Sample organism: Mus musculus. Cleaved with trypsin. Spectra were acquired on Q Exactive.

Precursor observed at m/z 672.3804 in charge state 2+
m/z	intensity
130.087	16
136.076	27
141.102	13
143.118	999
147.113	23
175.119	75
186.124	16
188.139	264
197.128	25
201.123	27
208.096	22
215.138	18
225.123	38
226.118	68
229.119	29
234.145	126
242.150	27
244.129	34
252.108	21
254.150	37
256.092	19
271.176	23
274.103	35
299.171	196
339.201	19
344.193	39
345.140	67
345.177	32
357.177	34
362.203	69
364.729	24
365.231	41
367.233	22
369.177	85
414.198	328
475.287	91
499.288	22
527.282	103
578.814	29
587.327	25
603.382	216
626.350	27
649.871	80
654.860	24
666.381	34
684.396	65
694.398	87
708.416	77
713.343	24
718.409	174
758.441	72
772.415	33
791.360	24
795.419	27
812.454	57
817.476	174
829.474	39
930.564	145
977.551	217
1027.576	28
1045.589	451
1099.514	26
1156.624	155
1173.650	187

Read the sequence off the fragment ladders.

Neutral precursor mass: 1342.746 Da, from m/z 672.3804 at charge 2+.

Take water plus a proton (19.018) as the start and read the y series from the C-terminus:
y1 147.113: +128.095 = K
y2 234.145: +87.032 = S
y3 362.203: +128.058 = Q
y4 475.287: +113.084 = L/I
y5 603.382: +128.095 = K
y6 718.409: +115.027 = D
y7 817.476: +99.067 = V
y8 930.564: +113.088 = L/I
y9 1045.589: +115.025 = D
y10 1173.650: +128.061 = Q
From the end of the y ladder to the whole peptide (MH+): 170.10 = L/I with the terminal +57.02

b ladder as read from the N-terminus, with a proton (1.007) as the base:
b? 299.171: +298.164 = an unassigned stretch
b? 414.198: +115.027 = D
b? 527.282: +113.084 = L/I
b? 626.350: +99.068 = V

Calculated mass 1342.746 Da; matched peptide [Carbamidomethyl]-LQDLVDKLQSK. The steps do not tell L from I, so the letters chosen there are not shown by the ladders.

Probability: 0.85
Peak annotations:
147.113: y1
234.145: y2
362.203: y3
475.287: y4
603.382: y5
718.409: y6
817.476: y7
930.564: y8
1045.589: y9
1173.650: y10
587.327: y10²⁺
299.171: b2
414.198: b3
527.282: b4
626.350: b5
130.087: y1-NH3
344.193: y3-H2O
345.177: y3-NH3
1027.576: y9-H2O
1156.624: y10-NH3
578.814: y10-NH3²⁺
143.118: a1
271.176: a2
499.288: a4
201.123: internal DL-CO
229.119: internal DL
242.150: internal LQ
244.129: internal DK
357.177: internal QDL